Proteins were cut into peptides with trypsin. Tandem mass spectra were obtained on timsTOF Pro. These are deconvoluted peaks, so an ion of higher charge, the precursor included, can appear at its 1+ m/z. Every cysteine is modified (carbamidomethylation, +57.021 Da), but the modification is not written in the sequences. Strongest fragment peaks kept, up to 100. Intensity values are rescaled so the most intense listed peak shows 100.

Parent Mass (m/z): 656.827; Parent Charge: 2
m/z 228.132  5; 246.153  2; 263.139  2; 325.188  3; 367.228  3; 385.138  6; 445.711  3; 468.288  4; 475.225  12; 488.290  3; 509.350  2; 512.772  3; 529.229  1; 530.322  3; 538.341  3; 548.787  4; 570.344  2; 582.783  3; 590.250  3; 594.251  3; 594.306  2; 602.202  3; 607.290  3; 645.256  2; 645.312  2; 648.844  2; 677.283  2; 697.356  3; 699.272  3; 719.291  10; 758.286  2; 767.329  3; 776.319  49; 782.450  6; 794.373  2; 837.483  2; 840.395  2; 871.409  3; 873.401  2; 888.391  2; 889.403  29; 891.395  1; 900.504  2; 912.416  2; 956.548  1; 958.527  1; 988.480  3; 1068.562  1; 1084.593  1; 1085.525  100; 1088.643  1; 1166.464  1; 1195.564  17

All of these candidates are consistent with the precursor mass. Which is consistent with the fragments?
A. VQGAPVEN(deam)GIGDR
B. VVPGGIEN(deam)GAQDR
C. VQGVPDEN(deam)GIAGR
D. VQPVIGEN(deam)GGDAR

Best fit: D

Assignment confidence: 99%
Fragment annotation:
228.132: b2
246.153: y2
325.188: b3
475.225: y5
590.250: y6
607.290: y12++
719.291: y7
776.319: y8
889.403: y9
988.480: y10
1085.525: y11
1195.564: y12-H2O